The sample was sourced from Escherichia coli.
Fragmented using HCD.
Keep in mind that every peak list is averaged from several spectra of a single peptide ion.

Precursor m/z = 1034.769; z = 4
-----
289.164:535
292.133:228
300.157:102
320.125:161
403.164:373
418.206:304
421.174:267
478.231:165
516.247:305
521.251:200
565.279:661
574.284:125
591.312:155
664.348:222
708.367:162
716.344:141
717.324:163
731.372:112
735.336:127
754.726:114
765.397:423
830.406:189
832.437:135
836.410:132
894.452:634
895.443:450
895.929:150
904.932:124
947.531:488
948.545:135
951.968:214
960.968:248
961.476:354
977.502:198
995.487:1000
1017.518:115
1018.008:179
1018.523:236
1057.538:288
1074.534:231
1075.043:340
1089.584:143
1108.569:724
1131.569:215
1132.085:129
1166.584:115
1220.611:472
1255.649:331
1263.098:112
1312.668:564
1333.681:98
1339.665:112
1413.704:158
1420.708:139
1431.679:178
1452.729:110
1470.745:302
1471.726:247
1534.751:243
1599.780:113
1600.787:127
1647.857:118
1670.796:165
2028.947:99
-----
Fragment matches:
- 289.16: y2 +NR
- 418.21: y3 +E
- 565.28: y4 +F
- 664.35: y5 +V
- 765.40: y6 +T
- 894.45: y7 +E
- 995.49: y8 +T
- 1108.57: y9 +I
- 1255.65: y10 +F
- 1312.67: y11 +G
- 1413.70: y12 +T
- 1470.75: y13 +G
- 1599.78: y14 +E
- 1670.80: y15 +A
- 1333.68: b24 2+
- 1452.73: y13-H2O
- 300.16: internal-VAE
- 895.44: y7 iso1
- 1471.73: y13 iso1
- 1600.79: y14 iso1
Rank 1: RTAPHPAFPTDM[Oxidation]QAQFTLLNLVAEGTGFITETVFENR (90%)
Mods: oxidation on M12 | Formula: C185H283N49O57S | Theoretical neutral mass: 4135.0473 Da | Protein: UDP-N-acetylglucosamine 1-carboxyvinyltransferase (murA, P0A749) | Protein's organism: Escherichia coli